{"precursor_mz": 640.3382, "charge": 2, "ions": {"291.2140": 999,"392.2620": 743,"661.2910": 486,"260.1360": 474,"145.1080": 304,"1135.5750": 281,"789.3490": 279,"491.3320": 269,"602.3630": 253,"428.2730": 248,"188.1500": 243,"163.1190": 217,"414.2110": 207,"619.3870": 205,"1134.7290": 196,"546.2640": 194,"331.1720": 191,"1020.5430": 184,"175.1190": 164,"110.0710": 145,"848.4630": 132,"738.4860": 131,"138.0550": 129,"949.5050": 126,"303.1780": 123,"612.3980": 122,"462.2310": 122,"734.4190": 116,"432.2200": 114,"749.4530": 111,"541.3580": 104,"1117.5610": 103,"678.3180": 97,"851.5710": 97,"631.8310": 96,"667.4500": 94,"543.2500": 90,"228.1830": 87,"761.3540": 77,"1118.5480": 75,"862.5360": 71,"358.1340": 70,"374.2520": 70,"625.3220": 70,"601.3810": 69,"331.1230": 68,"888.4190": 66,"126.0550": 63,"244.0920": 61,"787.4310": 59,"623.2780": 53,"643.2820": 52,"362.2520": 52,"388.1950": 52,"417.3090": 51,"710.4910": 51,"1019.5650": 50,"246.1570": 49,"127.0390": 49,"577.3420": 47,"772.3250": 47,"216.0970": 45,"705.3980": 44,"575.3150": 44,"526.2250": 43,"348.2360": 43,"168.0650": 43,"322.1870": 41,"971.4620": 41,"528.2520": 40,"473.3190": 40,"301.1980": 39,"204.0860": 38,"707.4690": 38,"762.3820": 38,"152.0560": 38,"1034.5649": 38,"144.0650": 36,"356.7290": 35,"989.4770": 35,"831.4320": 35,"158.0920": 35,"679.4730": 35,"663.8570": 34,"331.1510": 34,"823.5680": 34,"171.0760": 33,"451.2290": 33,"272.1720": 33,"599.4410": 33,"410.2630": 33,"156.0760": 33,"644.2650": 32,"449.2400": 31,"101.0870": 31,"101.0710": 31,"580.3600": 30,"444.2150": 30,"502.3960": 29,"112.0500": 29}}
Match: (+144.10)-DATNDQVTK(+144.10) (99%)
Error: -3.2 ppm | Bonds covered: 8 of 8 | Protein's organism: Mus musculus | Observed mass: 1278.662 Da
Fragment assignments: 101.0710 (imm Q); 145.1080 (tag ion); 216.0970 (TN internal); 244.0920 (DQ internal); 260.1360 (b1+); 291.2140 (y1+); 303.1780 (a2+); 331.1230 (TND internal); 331.1720 (b2+); 358.1340 (NDQ internal); 374.2520 (y2-H2O+); 392.2620 (y2+); 414.2110 (b3-H2O+); 432.2200 (b3+); 473.3190 (y3-H2O+); 491.3320 (y3+); 528.2520 (b4-H2O+); 546.2640 (b4+); 601.3810 (y4-H2O+); 602.3630 (y4-NH3+); 619.3870 (y4+); 631.8310 (precursor-NH3++); 643.2820 (b5-H2O+); 644.2650 (b5-NH3+); 661.2910 (b5+); 734.4190 (y5+); 761.3540 (a6+); 772.3250 (b6-NH3+); 789.3490 (b6+); 831.4320 (y6-NH3+); 848.4630 (y6+); 888.4190 (b7+); 949.5050 (y7+); 971.4620 (b8-H2O+); 989.4770 (b8+); 1020.5430 (y8+)

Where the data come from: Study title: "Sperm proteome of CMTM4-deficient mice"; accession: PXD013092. Organism: Mus musculus. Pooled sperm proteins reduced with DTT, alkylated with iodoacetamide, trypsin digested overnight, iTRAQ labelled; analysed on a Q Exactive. Experimental condition: material: sperm; itraq mix: Cmtm4 knockout and wild type. Peptides were produced with trypsin as the protease. Recorded on Q Exactive.